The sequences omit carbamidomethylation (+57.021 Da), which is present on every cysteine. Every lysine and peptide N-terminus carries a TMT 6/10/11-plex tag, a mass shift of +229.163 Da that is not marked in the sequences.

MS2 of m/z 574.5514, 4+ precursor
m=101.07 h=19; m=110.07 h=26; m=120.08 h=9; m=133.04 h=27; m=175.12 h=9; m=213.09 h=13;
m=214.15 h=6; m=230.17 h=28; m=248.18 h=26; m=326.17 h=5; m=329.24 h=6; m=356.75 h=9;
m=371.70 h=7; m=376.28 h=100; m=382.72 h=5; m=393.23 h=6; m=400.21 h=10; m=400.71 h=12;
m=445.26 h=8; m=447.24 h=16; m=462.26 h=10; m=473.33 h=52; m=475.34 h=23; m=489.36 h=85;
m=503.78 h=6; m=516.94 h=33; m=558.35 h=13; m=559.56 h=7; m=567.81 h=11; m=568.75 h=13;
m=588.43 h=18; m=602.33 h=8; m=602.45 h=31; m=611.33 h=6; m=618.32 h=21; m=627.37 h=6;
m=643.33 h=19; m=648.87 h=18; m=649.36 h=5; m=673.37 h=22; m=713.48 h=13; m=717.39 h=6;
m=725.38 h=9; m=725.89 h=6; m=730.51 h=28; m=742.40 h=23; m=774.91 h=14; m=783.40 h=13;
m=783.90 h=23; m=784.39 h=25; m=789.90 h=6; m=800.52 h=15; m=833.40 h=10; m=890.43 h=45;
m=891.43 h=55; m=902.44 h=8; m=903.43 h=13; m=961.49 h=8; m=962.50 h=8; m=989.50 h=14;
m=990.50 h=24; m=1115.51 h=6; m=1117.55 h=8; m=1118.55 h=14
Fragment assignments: 230.17 [tag ion] | 110.07 [imm H] | 618.32 [y5] | 101.07 [imm Q] | 447.24 [b6²⁺] | 567.81 [b8²⁺] | 725.38 [b11²⁺] | 175.12 [y1] | 602.33 [b9-H2O²⁺] | 789.90 [b12²⁺] | 717.39 [y6] | 627.37 [b4] | 503.78 [b7²⁺] | 611.33 [b9²⁺] | 382.72 [b5²⁺]
Suggested sequence: SNPVHEIQSLDEVTNLDR [probable]
PTMs: only the fixed ones; Chemical formula: C94[13C]4H160N27[15N]O35; Theoretical neutral mass: 2294.1705 Da; Precursor mass error: +2.6 ppm; Cleavages seen: 10 of 17; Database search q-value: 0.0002; Taxon: Rattus norvegicus

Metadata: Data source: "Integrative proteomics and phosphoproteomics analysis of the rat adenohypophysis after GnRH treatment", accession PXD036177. Sample species: Rattus norvegicus. Sample conditions: material: adenohypophysis; multiplexed conditions: negative control and GnRH (gonadorelin) treated. Digestion protease: trypsin. Instrument and fragmentation method: Q Exactive HF, HCD.